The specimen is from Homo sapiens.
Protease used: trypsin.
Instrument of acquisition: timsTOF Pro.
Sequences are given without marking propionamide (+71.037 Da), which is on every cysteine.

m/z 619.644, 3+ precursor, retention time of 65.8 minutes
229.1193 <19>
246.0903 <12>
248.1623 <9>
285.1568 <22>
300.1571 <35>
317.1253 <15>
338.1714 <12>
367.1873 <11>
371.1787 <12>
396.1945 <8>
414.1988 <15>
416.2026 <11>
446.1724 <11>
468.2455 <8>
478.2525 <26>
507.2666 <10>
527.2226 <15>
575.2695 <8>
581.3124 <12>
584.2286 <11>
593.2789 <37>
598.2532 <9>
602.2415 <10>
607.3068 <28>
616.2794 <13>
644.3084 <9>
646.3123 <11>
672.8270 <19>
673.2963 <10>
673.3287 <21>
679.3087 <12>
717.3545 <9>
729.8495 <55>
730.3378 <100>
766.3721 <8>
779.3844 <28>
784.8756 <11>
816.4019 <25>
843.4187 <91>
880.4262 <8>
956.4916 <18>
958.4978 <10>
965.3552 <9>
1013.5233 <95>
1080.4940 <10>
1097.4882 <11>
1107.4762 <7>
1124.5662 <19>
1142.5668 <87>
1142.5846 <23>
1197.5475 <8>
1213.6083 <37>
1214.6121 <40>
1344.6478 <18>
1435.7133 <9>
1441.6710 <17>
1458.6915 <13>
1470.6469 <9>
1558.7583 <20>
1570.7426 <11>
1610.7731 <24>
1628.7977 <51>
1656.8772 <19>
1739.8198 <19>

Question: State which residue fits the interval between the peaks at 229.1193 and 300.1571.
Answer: With a residue mass of 71.0371, alanine (A) matches the gap of 71.0378.

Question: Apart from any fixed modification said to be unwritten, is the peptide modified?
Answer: Modifications to report: none.

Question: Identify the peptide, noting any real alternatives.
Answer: VEAVNMAEGIIHDTETK [near certain]

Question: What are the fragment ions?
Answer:
mz,ion
248.1623,y2
478.2525,y4
593.2789,y5
730.3378,y6
843.4187,y7
1013.5233,y9
507.2666,y9^2+
1142.5668,y10
1213.6083,y11
607.3068,y11^2+
1344.6478,y12
672.8270,y12^2+
1458.6915,y13
729.8495,y13^2+
779.3844,y14^2+
1628.7977,y15
229.1193,b2
300.1571,b3
644.3084,b6
575.2695,y5-18
1124.5662,y10-18
1441.6710,y13-17
1610.7731,y15-18
1739.8198,y16-18
246.0903,NM internal
285.1568,AVN internal
414.1988,EAVN internal
446.1724,NMAE internal
673.3287,y12^2+ isotope
1214.6121,y11 isotope

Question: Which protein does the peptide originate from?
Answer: Stress-70 protein, mitochondrial (HSPA9, P38646), residues 579 to 595.

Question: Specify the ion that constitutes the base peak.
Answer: Ion y6 is the peak at m/z 730.3378: the last 6 residues (HDTETK), charge 1+.

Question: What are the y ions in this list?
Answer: y2, y4, y5, y6, y7, y9, y10, y11, y12, y13, y14 and y15.

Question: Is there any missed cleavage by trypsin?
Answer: The peptide contains none.